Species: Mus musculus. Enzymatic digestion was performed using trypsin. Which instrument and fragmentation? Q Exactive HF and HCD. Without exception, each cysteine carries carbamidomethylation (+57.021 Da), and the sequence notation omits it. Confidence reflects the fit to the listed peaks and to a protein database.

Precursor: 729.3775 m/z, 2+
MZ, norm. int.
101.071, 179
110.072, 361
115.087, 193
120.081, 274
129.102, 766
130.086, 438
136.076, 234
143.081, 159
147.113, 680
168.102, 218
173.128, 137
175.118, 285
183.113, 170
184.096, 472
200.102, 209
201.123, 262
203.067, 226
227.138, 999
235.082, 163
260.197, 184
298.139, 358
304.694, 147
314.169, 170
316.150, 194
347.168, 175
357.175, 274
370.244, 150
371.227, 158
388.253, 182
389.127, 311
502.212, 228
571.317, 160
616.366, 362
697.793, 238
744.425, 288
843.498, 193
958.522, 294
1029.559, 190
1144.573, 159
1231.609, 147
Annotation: [(147.113, "y1+ +K"), (260.197, "y2+ +I"), (388.253, "y3+ +Q"), (616.366, "y4+ +K(+100.02)"), (744.425, "y5+ +Q"), (843.498, "y6+ +V"), (958.522, "y7+ +D"), (1029.559, "y8+ +A"), (1144.573, "y9+ +D"), (1231.609, "y10+ +S"), (227.138, "b2+ +(+42.01)-AL"), (314.169, "b3+ +S"), (129.102, "y1-H2O+"), (130.086, "y1-NH3+"), (370.244, "y3-H2O+"), (371.227, "y3-NH3+"), (173.128, "int LS-CO"), (183.113, "int LS-H2O"), (201.123, "int LS"), (203.067, "int SD"), (298.139, "int LSD-H2O"), (316.150, "int LSD"), (357.175, "int QK(+100.02)"), (389.127, "int SDAD"), (101.071, "imm Q")]
Proposed peptide: (+42.01)-ALSDADVQK(+100.02)QIK
Confidence in the match: confident
Alternatives: none
Calculated mass: 1456.7409 Da
Error: -0.3 ppm
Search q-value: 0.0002
Protein's organism: Mus musculus
Precursor neutral mass: 1456.740 Da